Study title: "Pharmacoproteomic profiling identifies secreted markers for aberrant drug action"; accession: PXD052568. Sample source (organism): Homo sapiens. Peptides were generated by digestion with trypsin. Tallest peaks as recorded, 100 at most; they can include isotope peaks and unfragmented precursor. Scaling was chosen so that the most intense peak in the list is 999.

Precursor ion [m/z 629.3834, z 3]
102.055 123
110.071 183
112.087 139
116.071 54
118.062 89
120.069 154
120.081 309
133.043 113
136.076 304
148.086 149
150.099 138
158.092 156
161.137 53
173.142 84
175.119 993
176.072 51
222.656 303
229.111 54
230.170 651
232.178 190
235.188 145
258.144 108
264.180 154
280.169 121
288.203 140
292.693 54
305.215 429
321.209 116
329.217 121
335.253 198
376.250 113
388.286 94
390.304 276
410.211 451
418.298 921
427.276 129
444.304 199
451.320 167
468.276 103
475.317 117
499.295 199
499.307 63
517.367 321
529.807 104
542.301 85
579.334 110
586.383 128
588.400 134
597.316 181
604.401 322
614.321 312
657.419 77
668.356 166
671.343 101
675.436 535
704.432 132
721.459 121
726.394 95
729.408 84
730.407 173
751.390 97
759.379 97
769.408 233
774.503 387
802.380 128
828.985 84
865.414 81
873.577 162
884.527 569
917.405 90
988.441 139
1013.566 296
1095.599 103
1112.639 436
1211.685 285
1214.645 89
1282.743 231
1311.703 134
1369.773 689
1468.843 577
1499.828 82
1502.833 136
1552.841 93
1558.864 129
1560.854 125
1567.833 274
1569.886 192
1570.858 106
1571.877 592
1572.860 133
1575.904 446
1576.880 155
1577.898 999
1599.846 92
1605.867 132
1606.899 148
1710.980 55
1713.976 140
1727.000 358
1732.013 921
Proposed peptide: (tmtpro)-LVSAVVEYGGK(tmtpro)R
Conf.: 0.99
PTMs: a TMTpro tag on the N-terminus and a TMTpro tag on K11 | Chemical formula: C73[13C]14H146N18[15N]4O23 | Matched intensity: 38% | Backbone bonds with an ion: 9 of 11 | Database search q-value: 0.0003 | Neutral mass: 1885.128 Da | Order taken from the database: G9-K11
Interpreted peaks:
ion	m/z
imm. E	102.06
imm. R-NH3	112.09
imm. Y	136.08
y1-NH3	158.09
y1	175.12
VSA internal	258.14
cleaved tag	305.22
a1	390.30
b1	418.30
b2	517.37
b3-H2O	586.38
b3	604.40
b4-H2O	657.42
b4	675.44
y4-NH3	704.43
y4	721.46
b5	774.50
b6	873.58
y5	884.53
y6	1013.57
y7	1112.64
y9	1282.74
y10	1369.77
y11	1468.84